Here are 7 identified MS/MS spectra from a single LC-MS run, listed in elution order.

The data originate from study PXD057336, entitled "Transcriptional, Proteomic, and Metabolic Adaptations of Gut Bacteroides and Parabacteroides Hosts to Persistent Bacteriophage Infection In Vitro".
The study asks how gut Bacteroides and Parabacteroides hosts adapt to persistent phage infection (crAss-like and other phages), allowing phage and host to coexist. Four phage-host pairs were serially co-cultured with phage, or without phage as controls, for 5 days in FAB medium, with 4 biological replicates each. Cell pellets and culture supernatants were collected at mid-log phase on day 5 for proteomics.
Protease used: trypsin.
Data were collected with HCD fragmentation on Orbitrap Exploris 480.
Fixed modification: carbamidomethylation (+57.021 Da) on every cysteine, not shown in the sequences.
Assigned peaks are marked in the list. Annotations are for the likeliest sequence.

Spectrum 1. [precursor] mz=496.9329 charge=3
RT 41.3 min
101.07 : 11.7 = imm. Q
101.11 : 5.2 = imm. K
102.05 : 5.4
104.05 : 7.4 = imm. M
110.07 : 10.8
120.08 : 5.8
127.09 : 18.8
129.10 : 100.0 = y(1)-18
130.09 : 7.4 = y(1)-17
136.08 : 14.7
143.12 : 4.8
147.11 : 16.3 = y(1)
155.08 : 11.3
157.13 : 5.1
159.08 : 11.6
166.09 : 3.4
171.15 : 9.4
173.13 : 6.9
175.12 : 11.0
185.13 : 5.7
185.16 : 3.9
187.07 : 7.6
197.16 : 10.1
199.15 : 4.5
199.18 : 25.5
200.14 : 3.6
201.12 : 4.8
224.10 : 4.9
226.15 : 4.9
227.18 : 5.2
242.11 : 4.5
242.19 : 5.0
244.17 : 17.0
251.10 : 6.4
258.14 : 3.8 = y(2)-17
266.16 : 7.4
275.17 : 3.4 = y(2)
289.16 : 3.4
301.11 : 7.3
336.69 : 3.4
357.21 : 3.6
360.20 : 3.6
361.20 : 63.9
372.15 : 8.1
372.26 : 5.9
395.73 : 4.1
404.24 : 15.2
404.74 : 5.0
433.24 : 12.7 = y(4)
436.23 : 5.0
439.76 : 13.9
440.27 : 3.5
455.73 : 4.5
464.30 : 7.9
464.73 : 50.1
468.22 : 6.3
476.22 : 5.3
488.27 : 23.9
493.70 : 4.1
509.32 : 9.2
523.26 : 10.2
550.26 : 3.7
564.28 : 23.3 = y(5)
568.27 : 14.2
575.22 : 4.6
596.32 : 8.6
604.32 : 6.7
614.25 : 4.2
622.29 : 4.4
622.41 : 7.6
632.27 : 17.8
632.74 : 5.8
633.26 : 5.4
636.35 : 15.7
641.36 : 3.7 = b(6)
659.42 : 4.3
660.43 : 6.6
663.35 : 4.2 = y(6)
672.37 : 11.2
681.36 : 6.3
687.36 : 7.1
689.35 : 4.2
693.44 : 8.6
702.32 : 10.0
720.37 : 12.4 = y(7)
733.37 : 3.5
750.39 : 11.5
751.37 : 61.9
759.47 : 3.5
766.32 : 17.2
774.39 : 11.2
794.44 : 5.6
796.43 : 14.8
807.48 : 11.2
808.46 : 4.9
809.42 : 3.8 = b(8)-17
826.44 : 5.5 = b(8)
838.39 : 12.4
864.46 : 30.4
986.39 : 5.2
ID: VKNLADQGVMSAQK, 0.90
Theoretical neutral mass: 1487.7766 Da

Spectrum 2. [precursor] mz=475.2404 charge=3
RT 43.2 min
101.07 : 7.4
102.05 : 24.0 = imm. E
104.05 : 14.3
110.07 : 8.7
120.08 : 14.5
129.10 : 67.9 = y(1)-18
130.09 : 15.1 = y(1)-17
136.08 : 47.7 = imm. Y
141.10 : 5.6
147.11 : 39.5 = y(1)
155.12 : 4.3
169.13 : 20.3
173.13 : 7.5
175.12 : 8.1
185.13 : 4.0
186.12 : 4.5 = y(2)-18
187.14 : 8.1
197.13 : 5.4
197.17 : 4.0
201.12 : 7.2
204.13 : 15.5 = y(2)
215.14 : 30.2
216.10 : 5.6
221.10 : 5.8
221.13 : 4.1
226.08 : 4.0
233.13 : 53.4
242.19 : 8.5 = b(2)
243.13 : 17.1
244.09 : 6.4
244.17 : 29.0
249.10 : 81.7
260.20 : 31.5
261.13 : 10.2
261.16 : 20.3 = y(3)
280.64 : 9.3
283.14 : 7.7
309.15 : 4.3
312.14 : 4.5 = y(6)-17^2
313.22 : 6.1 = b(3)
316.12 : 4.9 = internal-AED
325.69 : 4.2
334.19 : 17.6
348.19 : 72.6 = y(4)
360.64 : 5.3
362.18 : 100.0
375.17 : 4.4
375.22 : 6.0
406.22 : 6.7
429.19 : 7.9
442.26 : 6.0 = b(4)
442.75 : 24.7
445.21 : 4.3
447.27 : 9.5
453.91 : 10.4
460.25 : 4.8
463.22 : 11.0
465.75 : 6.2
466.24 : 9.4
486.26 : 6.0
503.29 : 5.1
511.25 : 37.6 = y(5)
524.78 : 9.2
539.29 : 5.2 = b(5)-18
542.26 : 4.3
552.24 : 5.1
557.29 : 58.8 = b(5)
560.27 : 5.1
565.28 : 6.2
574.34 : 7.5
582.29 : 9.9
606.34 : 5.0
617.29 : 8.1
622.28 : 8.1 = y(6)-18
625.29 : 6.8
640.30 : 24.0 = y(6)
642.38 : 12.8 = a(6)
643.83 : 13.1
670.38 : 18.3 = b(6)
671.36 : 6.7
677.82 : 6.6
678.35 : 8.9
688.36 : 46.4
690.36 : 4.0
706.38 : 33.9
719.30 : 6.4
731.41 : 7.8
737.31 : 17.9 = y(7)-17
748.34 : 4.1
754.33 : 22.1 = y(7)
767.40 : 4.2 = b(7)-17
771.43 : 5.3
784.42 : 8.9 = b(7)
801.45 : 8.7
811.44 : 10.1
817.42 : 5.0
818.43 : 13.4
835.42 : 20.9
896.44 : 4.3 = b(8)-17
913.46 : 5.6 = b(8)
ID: KIAEDLNEYSGGK, 0.99
Theoretical neutral mass: 1422.6991 Da
Probably mixed in: M(ox)INAQDIK (2+), giving y(2) 260.20, b(2) 261.13, b(3) 375.17, y(3) 375.22, y(4) 503.29, y(6) 688.36, y(7) 801.45

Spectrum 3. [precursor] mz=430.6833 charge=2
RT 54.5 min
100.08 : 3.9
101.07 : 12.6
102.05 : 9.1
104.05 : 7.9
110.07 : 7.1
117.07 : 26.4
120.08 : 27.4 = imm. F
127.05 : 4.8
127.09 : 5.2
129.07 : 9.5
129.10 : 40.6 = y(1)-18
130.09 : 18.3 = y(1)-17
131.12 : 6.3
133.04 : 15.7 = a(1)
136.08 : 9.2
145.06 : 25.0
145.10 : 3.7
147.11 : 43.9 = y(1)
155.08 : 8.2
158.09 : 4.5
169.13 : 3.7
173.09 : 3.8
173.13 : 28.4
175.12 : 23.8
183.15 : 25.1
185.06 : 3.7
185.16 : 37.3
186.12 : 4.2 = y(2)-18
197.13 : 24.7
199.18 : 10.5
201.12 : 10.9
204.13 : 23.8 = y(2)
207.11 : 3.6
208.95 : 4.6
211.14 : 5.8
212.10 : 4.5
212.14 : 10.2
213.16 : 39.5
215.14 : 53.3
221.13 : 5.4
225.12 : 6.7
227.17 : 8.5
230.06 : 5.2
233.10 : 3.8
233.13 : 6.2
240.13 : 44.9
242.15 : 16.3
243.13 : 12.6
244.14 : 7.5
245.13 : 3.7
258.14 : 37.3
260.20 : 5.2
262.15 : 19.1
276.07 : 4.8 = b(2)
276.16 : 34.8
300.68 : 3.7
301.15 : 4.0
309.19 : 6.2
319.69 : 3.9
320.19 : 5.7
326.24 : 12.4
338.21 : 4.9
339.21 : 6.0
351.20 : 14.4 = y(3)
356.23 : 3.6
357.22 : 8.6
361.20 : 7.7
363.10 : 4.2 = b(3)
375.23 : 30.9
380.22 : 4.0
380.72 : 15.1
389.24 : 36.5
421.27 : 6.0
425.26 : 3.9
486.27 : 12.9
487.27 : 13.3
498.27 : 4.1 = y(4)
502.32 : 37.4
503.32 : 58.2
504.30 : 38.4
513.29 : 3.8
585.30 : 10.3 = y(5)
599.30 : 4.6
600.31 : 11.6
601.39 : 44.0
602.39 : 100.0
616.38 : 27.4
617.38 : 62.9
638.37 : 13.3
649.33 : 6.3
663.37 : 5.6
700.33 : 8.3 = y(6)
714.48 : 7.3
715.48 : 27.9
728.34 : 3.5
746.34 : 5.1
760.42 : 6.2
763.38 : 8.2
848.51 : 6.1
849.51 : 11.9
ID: CDSFFGK, 0.90
Theoretical neutral mass: 859.3534 Da
Probably mixed in: GSIVIIEK (2+), giving b(2) 145.06, b(3) 258.14, y(2) 276.16, y(3) 389.24, y(4) 502.32, y(5) 601.39, y(6) 714.48

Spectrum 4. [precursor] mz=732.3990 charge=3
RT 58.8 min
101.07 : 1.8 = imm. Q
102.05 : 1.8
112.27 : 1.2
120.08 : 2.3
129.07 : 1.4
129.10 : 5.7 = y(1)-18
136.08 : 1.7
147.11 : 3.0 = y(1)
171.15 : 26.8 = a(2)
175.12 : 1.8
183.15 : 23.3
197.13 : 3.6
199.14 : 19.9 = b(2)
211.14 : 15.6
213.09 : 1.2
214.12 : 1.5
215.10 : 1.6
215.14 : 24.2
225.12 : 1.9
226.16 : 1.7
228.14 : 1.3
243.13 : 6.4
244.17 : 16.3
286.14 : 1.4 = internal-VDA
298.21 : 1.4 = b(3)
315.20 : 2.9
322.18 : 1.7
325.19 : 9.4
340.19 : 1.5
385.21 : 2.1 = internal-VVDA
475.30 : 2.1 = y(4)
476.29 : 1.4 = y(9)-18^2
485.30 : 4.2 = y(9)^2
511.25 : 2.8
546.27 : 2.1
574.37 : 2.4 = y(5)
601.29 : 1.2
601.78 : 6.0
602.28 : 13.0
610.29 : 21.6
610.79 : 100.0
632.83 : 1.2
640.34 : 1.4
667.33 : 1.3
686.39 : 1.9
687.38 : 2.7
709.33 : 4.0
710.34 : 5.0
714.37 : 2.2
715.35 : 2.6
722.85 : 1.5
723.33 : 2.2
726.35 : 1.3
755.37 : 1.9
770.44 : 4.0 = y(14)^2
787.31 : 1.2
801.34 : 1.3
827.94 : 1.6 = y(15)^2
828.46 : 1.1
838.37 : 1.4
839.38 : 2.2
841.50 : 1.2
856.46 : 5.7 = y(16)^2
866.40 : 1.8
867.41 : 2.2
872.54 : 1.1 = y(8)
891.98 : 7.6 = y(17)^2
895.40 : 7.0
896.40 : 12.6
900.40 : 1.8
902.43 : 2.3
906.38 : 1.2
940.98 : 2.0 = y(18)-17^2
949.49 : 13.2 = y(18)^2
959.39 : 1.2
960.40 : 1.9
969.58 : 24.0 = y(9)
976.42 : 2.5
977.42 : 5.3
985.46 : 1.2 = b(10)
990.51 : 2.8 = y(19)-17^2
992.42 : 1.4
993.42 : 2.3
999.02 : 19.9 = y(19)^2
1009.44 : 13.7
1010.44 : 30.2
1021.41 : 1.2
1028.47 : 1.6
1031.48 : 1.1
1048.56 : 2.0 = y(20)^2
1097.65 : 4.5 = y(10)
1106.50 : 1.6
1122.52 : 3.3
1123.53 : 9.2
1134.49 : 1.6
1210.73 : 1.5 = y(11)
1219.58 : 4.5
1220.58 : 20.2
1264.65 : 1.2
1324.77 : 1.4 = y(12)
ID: VVVDAGDSQNLQPGQIVTARK, 0.99
Theoretical neutral mass: 2194.1706 Da
Probably mixed in: EIPLNGEYCAAPK (2+), giving b(2) 243.13, y(2) 244.17, y(3) 315.20, b(3) 340.19, y(5) 546.27, y(6) 709.33, y(7) 838.37, y(8) 895.40, y(9) 1009.44, y(10) 1122.52, y(11) 1219.58

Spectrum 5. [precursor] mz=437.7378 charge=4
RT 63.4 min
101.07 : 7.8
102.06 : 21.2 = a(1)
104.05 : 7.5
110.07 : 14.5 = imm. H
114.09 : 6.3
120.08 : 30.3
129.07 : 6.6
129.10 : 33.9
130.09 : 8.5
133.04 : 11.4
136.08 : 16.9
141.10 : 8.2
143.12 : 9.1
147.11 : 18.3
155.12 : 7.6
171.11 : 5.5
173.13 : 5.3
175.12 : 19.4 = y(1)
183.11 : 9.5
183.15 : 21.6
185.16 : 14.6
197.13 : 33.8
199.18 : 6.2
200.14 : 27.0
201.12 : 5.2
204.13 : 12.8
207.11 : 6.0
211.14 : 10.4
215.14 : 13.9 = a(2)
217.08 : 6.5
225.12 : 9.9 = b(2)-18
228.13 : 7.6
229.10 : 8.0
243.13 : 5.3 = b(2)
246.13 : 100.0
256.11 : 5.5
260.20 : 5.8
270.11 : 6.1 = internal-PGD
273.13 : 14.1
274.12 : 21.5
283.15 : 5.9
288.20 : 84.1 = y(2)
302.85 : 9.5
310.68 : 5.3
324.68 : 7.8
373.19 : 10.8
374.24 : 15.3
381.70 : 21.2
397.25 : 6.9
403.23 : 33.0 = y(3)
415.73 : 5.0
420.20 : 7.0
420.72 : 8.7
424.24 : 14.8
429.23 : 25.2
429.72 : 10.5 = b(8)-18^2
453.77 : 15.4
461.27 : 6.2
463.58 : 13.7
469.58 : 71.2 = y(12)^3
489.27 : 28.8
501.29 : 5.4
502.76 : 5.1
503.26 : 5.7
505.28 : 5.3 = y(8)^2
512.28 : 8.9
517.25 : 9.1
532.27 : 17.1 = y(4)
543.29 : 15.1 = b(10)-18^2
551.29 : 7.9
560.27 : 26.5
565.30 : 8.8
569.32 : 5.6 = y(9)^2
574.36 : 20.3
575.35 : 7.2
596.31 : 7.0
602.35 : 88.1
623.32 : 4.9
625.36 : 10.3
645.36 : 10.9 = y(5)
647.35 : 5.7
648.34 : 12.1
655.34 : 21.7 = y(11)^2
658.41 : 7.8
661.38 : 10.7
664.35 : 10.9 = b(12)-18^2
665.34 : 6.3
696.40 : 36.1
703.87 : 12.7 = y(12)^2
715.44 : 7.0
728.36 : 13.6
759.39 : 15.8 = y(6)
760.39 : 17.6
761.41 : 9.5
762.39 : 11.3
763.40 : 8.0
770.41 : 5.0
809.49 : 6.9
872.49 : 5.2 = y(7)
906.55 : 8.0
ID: ELVPGDKHLNLEDLR, 0.99
Theoretical neutral mass: 1746.9264 Da
Probably mixed in: NIQQDKLPIALDHLK (4+), giving y(1) 147.11, b(2) 228.13, y(2) 260.20, y(3) 397.25, y(4) 512.28, y(5) 625.36, y(6) 696.40, y(7) 809.49, y(8) 906.55

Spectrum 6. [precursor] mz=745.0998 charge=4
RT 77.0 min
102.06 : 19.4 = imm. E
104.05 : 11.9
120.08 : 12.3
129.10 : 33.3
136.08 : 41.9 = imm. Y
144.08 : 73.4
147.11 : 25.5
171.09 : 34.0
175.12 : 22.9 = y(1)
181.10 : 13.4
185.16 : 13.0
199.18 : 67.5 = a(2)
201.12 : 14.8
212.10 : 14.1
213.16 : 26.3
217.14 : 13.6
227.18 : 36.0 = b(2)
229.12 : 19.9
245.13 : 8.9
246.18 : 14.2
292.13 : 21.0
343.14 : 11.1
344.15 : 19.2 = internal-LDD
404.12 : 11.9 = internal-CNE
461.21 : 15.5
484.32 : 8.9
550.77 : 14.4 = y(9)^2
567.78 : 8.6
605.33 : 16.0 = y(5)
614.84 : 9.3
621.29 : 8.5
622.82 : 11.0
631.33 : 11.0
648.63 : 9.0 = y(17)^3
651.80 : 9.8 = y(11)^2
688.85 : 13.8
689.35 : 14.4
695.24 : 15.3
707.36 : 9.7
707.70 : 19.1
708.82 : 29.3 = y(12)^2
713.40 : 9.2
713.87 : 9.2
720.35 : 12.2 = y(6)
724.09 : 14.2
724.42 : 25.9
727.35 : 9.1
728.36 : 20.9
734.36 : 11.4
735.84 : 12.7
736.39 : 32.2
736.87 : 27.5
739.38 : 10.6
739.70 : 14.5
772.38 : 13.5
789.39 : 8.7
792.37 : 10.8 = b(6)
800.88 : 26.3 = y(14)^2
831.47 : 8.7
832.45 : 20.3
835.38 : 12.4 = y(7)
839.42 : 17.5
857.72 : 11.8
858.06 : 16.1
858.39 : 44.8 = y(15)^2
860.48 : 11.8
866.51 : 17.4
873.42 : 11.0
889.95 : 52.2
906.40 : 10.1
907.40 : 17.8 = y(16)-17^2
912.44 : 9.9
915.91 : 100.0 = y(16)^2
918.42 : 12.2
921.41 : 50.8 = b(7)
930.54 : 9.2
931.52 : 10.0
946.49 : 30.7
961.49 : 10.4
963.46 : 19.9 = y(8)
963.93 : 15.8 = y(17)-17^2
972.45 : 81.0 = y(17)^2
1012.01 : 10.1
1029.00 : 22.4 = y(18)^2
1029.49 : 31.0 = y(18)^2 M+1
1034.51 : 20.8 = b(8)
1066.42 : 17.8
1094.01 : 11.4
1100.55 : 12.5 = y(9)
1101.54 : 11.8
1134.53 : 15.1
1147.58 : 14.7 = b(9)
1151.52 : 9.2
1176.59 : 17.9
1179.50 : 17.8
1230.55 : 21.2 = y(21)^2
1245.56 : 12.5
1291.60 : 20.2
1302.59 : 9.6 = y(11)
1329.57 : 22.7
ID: IIYQCNEILDDIANSDHKDDTESIR, 0.99
Theoretical neutral mass: 2976.3771 Da

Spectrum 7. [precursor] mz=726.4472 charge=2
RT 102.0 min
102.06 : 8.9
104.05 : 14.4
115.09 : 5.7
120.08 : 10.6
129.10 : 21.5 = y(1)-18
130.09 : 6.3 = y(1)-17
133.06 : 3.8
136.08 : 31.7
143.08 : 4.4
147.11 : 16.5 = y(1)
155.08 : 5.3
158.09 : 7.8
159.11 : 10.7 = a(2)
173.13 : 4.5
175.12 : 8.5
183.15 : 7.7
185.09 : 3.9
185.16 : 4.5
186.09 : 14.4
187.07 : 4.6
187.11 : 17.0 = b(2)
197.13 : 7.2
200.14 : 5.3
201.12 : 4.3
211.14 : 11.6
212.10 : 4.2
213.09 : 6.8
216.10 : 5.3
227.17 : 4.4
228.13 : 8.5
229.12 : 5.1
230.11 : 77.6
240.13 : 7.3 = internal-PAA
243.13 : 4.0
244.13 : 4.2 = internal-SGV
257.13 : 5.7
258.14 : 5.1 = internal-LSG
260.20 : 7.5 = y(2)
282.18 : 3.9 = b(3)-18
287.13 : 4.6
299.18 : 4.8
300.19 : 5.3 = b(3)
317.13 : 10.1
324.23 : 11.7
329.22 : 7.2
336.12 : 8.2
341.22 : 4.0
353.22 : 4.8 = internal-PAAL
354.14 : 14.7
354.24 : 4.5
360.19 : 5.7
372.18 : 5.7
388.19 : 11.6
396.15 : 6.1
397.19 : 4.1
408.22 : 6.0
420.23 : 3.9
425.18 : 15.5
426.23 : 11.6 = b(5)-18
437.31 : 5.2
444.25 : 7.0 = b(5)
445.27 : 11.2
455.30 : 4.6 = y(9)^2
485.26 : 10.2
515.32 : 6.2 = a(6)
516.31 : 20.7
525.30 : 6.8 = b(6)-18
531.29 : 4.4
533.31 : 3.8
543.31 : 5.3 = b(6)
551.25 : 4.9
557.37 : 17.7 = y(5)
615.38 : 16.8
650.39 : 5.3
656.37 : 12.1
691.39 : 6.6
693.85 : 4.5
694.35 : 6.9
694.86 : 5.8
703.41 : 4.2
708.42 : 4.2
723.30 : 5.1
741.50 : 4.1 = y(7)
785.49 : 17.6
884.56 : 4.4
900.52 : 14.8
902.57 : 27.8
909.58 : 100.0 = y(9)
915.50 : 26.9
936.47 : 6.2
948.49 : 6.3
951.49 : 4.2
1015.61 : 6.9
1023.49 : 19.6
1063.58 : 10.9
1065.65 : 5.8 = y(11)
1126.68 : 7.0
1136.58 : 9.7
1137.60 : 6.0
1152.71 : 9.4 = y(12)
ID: SVLSGVPAALPSLIK, 0.99
Theoretical neutral mass: 1450.8759 Da